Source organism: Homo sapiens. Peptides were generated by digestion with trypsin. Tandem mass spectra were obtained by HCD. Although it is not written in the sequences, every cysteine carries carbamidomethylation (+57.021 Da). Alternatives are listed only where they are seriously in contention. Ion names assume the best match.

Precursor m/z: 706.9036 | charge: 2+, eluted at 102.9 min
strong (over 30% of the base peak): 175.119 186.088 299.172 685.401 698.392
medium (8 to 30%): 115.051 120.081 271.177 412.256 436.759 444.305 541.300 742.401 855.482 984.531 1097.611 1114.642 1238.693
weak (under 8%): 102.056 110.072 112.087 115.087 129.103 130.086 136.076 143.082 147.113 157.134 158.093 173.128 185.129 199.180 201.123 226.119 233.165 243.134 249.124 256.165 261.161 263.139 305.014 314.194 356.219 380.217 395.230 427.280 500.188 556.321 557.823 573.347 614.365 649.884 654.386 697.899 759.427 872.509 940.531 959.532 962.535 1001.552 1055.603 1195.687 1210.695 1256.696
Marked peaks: 175.119 y1 +R, 444.305 y3 +LR, 573.347 y4 +E, 759.427 y5 +W, 380.217 y5^2+, 872.509 y6 +L, 436.759 y6^2+, 1001.552 y7 +E, 1114.642 y8 +L, 557.823 y8^2+, 614.365 y9^2+ +L, 649.884 y10^2+ +A, 115.051 b1 +(carb)-A, 186.088 b2 +A, 299.172 b3 +L, 412.256 b4 +L, 541.300 b5 +E, 654.386 b6 +L, 1238.693 b10, 314.194 y2-NH3, 427.280 y3-NH3, 556.321 y4-NH3, 742.401 y5-NH3, 855.482 y6-NH3, 984.531 y7-NH3, 1097.611 y8-NH3, 1210.695 y9-NH3, 158.093 a2, 271.177 a3, 697.899 p-H2O^2+, 698.392 p-NH3^2+, 157.134 int AL-CO, 185.129 int AL, 243.134 int LE, 356.219 int LLE, 102.056 immonium E, 112.087 immonium R-NH3
Rank 1: (carb)-AALLELWELRR
Probability correct: 0.99
Could also be: none
Mods: carbamylation on the N-terminus; Theoretical neutral mass: 1411.7936 Da; Intensity explained: 69%; From protein: Spectrin alpha chain, non-erythrocytic 1 (SPTAN1, Q13813); Position in protein: 450-460; Residues whose order the peaks leave open: L9-R10